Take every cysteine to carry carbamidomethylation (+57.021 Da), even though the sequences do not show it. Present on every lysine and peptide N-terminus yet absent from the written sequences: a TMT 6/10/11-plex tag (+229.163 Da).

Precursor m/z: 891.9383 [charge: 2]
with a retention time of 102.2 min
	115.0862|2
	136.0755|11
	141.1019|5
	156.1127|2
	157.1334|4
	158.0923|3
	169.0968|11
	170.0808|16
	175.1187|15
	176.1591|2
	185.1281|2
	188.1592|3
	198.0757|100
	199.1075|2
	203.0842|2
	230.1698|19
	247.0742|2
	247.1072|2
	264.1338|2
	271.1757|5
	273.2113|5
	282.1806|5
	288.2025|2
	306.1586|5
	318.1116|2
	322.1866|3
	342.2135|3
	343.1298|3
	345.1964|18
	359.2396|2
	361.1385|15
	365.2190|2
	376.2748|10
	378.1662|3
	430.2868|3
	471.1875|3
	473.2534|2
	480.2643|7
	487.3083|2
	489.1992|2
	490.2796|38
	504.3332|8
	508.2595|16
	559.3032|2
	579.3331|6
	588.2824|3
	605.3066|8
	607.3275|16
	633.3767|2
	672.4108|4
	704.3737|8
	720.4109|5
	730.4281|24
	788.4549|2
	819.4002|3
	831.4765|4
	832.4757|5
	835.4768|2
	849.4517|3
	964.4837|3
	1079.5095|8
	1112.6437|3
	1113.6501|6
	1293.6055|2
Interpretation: DYVIEDDVN(+0.98)MAIR
Confidence: very high, 99%
Not ruled out: n/a
Modified residues: deamidation on N9 | Chemical formula: C74[13C]4H124N17[15N]O27S | Monoisotopic mass: 1781.8709 Da | Intensity explained: 43% | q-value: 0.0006 | Protein: DNA replication licensing factor MCM2 (MCM2, P49736) | Taxon: Homo sapiens | Measured neutral mass: 1781.862 Da | Residues the ladder does not order: none
Annotation: 136.0755 is immonium Y, 158.0923 is y1-NH3, 175.1187 is y1, 230.1698 is whole tag, 271.1757 is y2-NH3, 288.2025 is y2, 318.1116 is internal-N(+0.98)MA, 342.2135 is y3-NH3, 345.1964 is b1, 359.2396 is y3, 473.2534 is y4-NH3, 480.2643 is a2, 490.2796 is y4, 508.2595 is b2, 579.3331 is a3, 588.2824 is y5-NH3, 605.3066 is y5, 607.3275 is b3, 704.3737 is y6, 720.4109 is b4, 819.4002 is y7, 849.4517 is b5, 964.4837 is b6, 1079.5095 is b7, 1293.6055 is b9

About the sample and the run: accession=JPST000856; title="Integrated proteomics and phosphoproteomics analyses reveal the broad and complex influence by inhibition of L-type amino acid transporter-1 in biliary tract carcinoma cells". Derived from Homo sapiens. The sample: strain: KKU-213; material: biliary tract cancer cells; extract: whole proteome. Digest: trypsin. The spectra were recorded on Q Exactive.